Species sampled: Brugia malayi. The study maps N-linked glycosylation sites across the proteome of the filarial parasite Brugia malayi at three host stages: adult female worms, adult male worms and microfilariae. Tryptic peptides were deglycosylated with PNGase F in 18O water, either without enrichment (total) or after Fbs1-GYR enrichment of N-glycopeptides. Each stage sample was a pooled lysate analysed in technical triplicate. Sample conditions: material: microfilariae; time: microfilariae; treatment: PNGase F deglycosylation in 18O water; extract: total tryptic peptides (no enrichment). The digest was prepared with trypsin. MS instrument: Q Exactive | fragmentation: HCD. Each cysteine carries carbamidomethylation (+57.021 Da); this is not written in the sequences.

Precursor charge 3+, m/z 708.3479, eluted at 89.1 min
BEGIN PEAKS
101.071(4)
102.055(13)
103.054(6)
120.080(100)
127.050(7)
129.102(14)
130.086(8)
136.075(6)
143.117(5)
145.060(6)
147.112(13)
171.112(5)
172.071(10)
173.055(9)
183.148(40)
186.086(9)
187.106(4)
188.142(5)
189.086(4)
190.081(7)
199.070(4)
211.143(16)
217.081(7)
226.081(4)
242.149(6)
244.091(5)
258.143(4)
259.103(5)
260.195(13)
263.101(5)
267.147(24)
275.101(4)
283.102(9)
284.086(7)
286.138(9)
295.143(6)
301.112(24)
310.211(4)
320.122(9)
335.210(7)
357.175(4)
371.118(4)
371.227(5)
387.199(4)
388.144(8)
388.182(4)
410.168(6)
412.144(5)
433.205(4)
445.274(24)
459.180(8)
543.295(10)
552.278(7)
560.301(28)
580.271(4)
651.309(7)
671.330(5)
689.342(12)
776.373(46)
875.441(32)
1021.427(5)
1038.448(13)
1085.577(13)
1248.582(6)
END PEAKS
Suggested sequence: FFDGLASGNEPIVSEN(deam)GQLK, probability 99%
PTMs: deamidation on N16; Elemental formula: C94H143N23O33; Precursor neutral mass: 2122.022 Da; Residues whose order the peaks leave open: G4-L5, S7-E10, P11-I12, G17-Q18
Marked peaks:
- immonium Q, 101.071
- immonium E, 102.055
- immonium F, 120.080
- internal SG-H2O, 127.050
- y1-H2O, 129.102
- y1-NH3, 130.086
- internal GL-CO, 143.117
- internal SG, 145.060
- y1, 147.112
- internal GL, 171.112
- internal GN, 172.071
- internal DG, 173.055
- internal PI-CO, 183.148
- internal GQ, 186.086
- internal VS, 187.106
- internal SE-CO, 189.086
- internal SE-H2O, 199.070
- internal PI, 211.143
- internal SE, 217.081
- internal NE-H2O, 226.081
- internal QL, 242.149
- internal NE, 244.091
- internal SGN, 259.103
- y2, 260.195
- internal FD, 263.101
- a2, 267.147
- internal GNE-H2O, 283.102
- internal DGL, 286.138
- b2, 295.143
- internal GNE, 301.112
- internal PIV, 310.211
- internal FDG, 320.122
- internal DGLA, 357.175
- y3-NH3, 371.227
- internal SGNE, 388.144
- b3, 410.168
- internal FDGL, 433.205
- y4, 445.274
- y10 2+, 543.295
- a5, 552.278
- y5, 560.301
- b5, 580.271
- b6, 651.309
- y6-H2O, 671.330
- y6, 689.342
- y7, 776.373
- y8, 875.441
- b10-NH3, 1021.427
- b10, 1038.448
- y10, 1085.577
- b12, 1248.582